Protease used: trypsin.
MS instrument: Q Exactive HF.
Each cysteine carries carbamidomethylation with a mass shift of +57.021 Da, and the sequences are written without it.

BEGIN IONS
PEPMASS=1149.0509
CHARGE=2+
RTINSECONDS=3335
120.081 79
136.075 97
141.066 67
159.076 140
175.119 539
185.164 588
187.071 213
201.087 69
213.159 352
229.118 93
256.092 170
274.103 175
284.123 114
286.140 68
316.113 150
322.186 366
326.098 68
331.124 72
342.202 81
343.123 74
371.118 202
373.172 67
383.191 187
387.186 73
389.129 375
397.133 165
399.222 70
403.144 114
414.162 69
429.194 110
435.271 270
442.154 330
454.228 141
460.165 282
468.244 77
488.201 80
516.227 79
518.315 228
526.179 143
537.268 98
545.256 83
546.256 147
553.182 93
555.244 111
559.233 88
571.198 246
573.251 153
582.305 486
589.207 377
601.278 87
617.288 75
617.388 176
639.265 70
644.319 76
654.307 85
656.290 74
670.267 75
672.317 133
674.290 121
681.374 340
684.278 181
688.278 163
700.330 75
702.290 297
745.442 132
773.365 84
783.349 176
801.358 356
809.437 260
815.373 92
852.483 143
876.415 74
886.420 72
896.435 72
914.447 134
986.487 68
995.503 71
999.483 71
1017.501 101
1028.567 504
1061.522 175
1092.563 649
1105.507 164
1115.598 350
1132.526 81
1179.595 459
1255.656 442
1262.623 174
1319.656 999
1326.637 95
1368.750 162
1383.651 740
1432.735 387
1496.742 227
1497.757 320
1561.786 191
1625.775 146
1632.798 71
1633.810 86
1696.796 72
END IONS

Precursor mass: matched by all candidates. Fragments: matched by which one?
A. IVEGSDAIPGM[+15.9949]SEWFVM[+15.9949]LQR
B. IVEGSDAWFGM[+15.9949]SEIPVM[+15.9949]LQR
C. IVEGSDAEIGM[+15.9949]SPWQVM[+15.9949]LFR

C = IVEGSDAEIGM[+15.9949]SPWQVM[+15.9949]LFR.

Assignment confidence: almost certain, 99%
Annotation:
1319.656 → y11-CH4SO
1383.651 → y11
1092.563 → y8
185.164 → a2
175.119 → y1
1028.567 → y8-CH4SO
582.305 → y4
1179.595 → y9
1432.735 → y12-CH4SO
389.129 → internal EGSD
322.186 → y2
801.358 → b8
213.159 → b2
1115.598 → y9-CH4SO
681.374 → y5
1497.757 → y12 13C
435.271 → y3
809.437 → y6
1496.742 → y12
1561.786 → y13-CH4SO
783.349 → b8-H2O
274.103 → internal EGS
256.092 → internal EGS-H2O
316.113 → internal DAE
1625.775 → y13
914.447 → b9
672.317 → b7
403.144 → internal SDAE
429.194 → internal DAEI
1326.637 → y10
601.278 → b6
654.307 → b7-H2O
773.365 → a8
342.202 → b3
120.081 → imm. F
468.244 → b5-H2O
644.319 → a7
896.435 → b9-H2O
1696.796 → y14
331.124 → internal GSDA
995.503 → y7
399.222 → b4
286.140 → internal VEG
373.172 → internal VEGS